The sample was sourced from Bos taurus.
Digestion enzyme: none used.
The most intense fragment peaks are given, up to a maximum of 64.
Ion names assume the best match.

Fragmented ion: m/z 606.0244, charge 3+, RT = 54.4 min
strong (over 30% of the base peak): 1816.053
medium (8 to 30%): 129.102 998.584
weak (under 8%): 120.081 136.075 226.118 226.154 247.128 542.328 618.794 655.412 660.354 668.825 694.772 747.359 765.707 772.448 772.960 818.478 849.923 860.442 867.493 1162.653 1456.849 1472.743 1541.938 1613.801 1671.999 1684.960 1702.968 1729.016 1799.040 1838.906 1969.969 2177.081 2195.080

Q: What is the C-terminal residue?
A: Leucine or isoleucine, symbol L/I.

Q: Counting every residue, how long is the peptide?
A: The peptide has 17 residues.

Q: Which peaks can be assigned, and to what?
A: 247.13: y(2) +DI, 660.35: y(6), 998.58: y(9) +PKI, 1672.00: y(15), 1729.02: y(16) +G, 542.33: b(6), 655.41: b(7) +I, 818.48: b(8) +Y, 1456.85: b(14), 1684.96: b(16) +LD, 1816.05: precursor, 136.08: Imm-Y

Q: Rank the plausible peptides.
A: SGKGLVIYPKIGDKLDI - 99%

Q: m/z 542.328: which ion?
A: It is b(6) at m/z 542.328: the first 6 residues (SGKGLV), charge 1+.

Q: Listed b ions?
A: b6, b7, b8, b14 and b16.

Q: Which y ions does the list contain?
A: y2, y6, y9, y15 and y16.

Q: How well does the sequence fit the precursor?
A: The computed m/z is 606.0241; the error is therefore +0.4 ppm.